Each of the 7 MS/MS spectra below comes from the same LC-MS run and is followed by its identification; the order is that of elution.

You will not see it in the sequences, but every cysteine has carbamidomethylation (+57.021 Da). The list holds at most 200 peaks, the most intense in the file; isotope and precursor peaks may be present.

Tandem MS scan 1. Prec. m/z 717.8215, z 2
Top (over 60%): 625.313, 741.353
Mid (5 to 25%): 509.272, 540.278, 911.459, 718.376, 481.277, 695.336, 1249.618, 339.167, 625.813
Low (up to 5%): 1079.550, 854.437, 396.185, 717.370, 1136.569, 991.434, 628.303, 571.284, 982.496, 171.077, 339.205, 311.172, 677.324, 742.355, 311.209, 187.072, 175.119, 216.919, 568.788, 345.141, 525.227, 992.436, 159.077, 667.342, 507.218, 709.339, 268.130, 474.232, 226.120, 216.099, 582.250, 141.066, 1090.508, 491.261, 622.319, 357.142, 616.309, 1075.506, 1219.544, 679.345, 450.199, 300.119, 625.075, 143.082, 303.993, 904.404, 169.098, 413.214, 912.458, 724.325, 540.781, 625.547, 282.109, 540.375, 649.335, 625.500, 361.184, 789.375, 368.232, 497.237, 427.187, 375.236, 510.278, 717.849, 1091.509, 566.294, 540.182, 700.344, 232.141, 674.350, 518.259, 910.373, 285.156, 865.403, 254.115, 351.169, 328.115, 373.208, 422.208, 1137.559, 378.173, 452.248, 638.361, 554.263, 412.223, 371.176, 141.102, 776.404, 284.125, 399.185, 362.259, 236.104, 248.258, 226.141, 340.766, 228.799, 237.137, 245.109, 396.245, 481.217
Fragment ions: y1 +R at 175.119, y2 +G at 232.141, y6 at 674.350, y7 +D at 789.375, y8 +D at 904.404, y9 +S at 991.434, y10 +V at 1090.508, y11 +E at 1219.544, b2 +TN at 216.099, b3 +E at 345.141, b3-NH3 at 328.115, b4-NH3 at 427.187, y9 M+1 at 992.436, y10 M+1 at 1091.509
Peptide call: TNEVSDDEEALGR
Conf.: 0.90

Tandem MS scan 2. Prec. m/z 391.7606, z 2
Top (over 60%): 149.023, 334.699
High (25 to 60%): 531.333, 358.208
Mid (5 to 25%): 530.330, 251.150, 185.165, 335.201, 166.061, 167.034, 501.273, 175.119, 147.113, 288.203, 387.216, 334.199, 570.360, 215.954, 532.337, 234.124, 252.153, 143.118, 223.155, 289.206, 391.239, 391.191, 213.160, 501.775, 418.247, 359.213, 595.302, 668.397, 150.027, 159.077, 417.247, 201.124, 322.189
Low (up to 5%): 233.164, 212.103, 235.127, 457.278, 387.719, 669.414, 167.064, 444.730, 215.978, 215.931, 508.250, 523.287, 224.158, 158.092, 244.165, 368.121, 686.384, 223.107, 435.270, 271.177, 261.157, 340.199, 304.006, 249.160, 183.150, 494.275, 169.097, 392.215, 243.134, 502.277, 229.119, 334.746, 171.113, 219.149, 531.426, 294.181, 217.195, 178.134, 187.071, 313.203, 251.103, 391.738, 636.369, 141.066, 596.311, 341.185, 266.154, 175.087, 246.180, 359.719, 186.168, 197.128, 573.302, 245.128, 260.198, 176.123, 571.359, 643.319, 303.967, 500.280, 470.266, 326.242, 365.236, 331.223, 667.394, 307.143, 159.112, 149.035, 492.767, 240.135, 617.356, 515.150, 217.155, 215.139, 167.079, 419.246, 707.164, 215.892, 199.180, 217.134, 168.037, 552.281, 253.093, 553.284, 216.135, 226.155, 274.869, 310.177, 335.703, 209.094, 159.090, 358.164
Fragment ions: y1 +K at 147.113, y2 +N at 261.157, y3 +P at 358.208, y4 +V at 457.278, y5 +L at 570.360, b2 +IV at 213.160, b3 +L at 326.242, y3-H2O at 340.199, y3-NH3 at 341.185, a2 at 185.165, a2 M+1 at 186.168, y3 M+1 at 359.213, y5 M+1 at 571.359
Peptide call: IVLVPNK
Conf.: 0.90

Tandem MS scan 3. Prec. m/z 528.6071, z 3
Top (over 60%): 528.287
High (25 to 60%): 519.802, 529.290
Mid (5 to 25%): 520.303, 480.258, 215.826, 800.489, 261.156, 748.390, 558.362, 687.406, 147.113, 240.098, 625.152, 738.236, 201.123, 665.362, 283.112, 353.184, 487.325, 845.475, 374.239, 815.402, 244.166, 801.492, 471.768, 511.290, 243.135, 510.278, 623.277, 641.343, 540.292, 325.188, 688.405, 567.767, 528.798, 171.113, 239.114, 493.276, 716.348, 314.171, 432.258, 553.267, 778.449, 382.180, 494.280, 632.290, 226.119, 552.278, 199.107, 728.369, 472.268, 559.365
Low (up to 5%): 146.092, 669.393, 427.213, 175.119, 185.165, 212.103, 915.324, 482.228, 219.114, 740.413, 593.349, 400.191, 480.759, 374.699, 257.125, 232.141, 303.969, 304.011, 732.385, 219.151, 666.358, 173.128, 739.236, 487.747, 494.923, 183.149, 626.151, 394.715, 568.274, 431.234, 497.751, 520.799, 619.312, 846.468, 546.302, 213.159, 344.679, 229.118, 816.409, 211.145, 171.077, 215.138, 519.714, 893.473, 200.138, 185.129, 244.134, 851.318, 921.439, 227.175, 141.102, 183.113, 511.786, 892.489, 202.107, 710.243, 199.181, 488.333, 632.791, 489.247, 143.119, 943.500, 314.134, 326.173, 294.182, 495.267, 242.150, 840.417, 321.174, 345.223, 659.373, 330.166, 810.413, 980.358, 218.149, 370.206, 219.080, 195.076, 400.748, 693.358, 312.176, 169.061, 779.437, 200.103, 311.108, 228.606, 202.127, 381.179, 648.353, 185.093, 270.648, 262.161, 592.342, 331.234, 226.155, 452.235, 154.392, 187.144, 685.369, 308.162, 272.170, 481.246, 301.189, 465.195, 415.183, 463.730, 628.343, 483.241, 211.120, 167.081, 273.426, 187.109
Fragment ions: y2 +RH at 312.176, y3 +D at 427.213, y4 +L at 540.292, y4^2 at 270.648, y5^2 +T at 321.174, y6 +S at 728.369, y7 +S at 815.402, y12^2 at 693.358, y13^3 +P at 494.923, b2 +TP at 199.107, b4 +TD at 415.183, b6 +LL at 641.343, y8-NH3^2 at 463.730, a2 at 171.113, y7 M+1 at 816.409
Peptide call: TPTDLLQSSTLDRH
Conf.: 0.90
Looks chimeric with: QQLEALLNK [z=2] - y1 at 147.113, b2 at 257.125, y2 at 261.156, y3 at 374.239, y4 at 487.325, y5 at 558.362, y6 at 687.406, y7 at 800.489

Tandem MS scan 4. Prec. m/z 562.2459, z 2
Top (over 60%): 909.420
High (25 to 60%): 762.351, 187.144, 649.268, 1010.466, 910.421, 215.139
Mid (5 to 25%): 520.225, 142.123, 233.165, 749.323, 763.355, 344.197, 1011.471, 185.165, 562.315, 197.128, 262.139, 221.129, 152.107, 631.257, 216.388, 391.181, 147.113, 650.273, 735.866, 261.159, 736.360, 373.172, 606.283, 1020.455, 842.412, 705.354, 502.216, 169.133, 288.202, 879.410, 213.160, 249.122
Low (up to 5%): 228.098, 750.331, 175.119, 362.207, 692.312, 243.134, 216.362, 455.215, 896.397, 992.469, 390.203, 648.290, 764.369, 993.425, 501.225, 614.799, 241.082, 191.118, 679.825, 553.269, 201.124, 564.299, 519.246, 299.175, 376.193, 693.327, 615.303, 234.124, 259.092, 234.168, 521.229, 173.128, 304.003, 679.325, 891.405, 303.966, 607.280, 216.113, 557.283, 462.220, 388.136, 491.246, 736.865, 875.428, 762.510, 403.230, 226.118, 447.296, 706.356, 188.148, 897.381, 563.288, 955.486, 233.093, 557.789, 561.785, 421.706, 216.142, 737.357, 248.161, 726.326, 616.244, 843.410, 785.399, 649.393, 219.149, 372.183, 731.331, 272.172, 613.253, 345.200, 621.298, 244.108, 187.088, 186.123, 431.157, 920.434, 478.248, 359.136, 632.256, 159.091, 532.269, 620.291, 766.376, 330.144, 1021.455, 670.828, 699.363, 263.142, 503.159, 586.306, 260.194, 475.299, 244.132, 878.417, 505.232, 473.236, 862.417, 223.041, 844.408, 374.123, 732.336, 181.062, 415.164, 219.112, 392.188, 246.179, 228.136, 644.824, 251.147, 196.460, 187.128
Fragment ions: y1 +R at 175.119, y2 +L at 288.202, y3 +D at 403.230, y4 +E at 532.269, y5 +C at 692.312, y6 +G at 749.323, y7 +F at 896.397, b2 +[Acetyl]-AN at 228.098, b4-NH3 at 415.164, y6 M+1 at 750.331
Peptide call: [Acetyl]-ANFGCEDLR
Conf.: 0.90
Looks chimeric with: LTFLEEEDK [z=2] - y1 at 147.113, b2 at 215.139, y2 at 262.139, b3 at 362.207, y3 at 391.181, y4 at 520.225, y5 at 649.268, y6 at 762.351, b7 at 862.417, y7 at 909.420, y8 at 1010.466

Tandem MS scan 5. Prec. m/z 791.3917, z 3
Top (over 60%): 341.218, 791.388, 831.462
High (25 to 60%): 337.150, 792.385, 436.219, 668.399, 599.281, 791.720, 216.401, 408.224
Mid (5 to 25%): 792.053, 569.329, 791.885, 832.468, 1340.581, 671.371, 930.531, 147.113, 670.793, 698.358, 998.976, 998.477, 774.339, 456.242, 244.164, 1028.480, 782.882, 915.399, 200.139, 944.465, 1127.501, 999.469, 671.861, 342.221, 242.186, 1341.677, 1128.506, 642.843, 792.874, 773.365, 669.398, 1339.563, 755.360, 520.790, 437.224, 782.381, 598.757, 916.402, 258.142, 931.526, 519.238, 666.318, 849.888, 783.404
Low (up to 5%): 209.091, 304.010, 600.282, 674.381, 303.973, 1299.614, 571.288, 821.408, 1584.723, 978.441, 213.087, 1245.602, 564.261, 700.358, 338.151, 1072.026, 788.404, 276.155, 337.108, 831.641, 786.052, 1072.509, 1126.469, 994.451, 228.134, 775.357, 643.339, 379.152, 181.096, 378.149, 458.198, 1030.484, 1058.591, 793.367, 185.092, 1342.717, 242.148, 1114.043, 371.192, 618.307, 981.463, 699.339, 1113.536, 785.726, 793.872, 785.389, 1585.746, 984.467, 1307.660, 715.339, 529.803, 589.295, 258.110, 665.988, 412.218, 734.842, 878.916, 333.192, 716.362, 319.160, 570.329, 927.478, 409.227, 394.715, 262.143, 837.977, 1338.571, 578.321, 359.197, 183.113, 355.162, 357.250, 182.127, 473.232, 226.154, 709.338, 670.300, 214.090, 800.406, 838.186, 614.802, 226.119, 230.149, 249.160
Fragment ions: y1 +K at 147.113, y2 +D at 262.143, y3 +G at 319.160, y5 +AE at 519.238, y6 +V at 618.307, y7 +H at 755.360, y8 +C at 915.399, y8^2 at 458.198, y9 +I at 1028.480, y12 +GDV at 1299.614, y15 +PST at 1584.723, y16^2 +N at 849.888, y19^2 +PTV at 998.477, y19^3 at 665.988, y20^2 +F at 1072.026, b2 +KT at 230.149, b6 at 674.381, b7^2 +N at 394.715, b12 at 1245.602, b17^2 at 927.478, b21^2 at 1113.536, b12-NH3^2 at 614.802, b15-H2O^2 at 800.406, precursor-H2O^3 at 785.389, precursor^3 at 791.388, y19^3 M+1 at 666.318, precursor-H2O^3 M+1 at 785.726, precursor^3 M+1 at 791.720, precursor^3 M+2 at 792.053, precursor^3 M+3 at 792.385, y8 M+1 at 916.402, y19^2 M+1 at 998.976, y19^2 M+2 at 999.469, b21^2 M+1 at 1114.043
Peptide call: KTFPTVNPSTGDVICHVAEGDK
Conf.: 0.90

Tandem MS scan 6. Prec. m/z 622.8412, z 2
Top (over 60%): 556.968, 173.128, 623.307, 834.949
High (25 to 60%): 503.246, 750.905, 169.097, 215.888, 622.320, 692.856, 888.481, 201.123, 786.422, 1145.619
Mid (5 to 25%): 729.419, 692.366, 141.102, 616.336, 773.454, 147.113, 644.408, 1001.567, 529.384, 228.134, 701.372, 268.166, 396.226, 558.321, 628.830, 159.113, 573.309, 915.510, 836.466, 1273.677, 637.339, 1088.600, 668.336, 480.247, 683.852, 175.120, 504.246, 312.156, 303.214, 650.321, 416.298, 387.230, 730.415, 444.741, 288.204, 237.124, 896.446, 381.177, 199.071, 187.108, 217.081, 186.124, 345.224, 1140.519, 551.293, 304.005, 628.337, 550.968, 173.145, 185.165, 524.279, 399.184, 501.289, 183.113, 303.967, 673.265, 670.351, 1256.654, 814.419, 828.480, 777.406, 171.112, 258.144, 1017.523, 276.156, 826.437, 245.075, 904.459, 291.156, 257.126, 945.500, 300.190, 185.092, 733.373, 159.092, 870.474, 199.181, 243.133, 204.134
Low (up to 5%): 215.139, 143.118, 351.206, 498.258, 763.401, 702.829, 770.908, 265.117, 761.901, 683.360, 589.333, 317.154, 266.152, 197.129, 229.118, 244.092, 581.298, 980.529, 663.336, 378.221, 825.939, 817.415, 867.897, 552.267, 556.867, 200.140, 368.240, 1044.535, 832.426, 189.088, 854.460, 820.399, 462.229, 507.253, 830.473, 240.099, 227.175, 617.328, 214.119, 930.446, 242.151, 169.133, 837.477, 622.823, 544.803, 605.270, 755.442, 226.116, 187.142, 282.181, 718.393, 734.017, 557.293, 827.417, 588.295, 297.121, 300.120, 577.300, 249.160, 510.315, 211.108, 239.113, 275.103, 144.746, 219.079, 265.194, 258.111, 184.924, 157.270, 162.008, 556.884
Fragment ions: y1 +K at 147.113, y2 +G at 204.134, y5 +PSD at 503.246, y6 +I at 616.336, y7 +I at 729.419, y8 +V at 828.480, y9 +S at 915.510, y11^2 +SL at 558.321, b2 +ES at 217.081, y2-H2O at 186.124, y2-NH3 at 187.108, b2-H2O at 199.071, b3-H2O at 312.156, b4-H2O at 399.184, b5-H2O at 498.258, a2 at 189.088, y5 M+1 at 504.246
Peptide call: ESLSVIIPSDGK
Conf.: 0.90
Looks chimeric with: SLPAVQQGSLDEDLIRK [z=3] - b2 at 201.123, y2 at 303.214, y3 at 416.298, y4 at 529.384, y5 at 644.408, y6 at 773.454, y7 at 888.481, y8 at 1001.567, y9 at 1088.600, y10 at 1145.619, y11 at 1273.677

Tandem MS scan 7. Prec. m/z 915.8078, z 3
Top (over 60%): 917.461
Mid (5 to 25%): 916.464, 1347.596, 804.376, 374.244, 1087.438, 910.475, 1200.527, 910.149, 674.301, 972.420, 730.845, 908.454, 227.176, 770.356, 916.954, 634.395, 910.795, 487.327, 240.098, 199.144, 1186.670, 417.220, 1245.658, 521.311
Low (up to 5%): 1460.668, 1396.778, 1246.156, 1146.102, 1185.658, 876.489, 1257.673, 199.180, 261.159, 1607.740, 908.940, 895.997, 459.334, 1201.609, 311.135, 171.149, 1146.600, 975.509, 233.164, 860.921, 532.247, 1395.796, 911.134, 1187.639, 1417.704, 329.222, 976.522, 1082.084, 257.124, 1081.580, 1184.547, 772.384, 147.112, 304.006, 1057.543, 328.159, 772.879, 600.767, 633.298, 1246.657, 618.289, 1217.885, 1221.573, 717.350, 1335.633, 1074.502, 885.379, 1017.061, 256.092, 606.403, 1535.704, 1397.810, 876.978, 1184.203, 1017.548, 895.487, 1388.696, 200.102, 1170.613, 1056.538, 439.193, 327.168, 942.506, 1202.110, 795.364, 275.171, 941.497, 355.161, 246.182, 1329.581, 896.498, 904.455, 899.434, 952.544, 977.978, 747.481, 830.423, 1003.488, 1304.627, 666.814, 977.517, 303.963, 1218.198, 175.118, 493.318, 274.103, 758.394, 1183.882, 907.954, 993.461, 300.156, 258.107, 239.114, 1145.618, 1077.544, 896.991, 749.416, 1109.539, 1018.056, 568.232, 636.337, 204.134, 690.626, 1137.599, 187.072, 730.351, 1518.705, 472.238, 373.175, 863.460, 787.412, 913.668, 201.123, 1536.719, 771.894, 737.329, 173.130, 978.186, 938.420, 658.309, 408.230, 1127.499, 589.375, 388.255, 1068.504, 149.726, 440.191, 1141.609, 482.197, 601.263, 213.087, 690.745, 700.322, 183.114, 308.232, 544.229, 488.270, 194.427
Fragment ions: y1 +K at 147.112, y2 +V at 246.182, y9 at 975.509, y9^2 at 488.270, y11 +PL at 1185.658, y13 +PI at 1395.796, y17^2 at 895.487, y21^2 at 1145.618, b2 +QQ at 257.124, b3 +A at 328.159, b18^2 at 977.978, b2-H2O at 239.114, b2-NH3 at 240.098, b3-NH3 at 311.135, b4-NH3 at 439.193, b5-NH3 at 568.232, b8-H2O at 938.420, b12-H2O^2 at 666.814, b14-NH3^2 at 772.384, precursor-NH3^3 at 910.149, b14-NH3^2 M+1 at 772.879, y9 M+1 at 976.522, y9 M+2 at 977.517, y11 M+1 at 1186.670
Peptide call: QQAQEEELGISHPIPLPSTAELMVK
Conf.: 0.90
Looks chimeric with: GEADAMSLDGGYLYIAGK [z=2] - b2 at 187.072, y2 at 204.134, b3 at 258.107, y3 at 275.171, y4 at 388.255, y10 at 1056.538

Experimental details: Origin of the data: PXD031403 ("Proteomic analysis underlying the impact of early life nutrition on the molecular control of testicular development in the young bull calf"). The sample was sourced from Bos taurus. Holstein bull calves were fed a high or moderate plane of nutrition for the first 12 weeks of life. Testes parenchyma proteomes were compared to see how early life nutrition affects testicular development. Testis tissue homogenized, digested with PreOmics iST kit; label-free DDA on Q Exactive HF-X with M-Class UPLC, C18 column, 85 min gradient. The sample: material: testes parenchyma. The proteins had been digested by trypsin. Fragmentation used: HCD.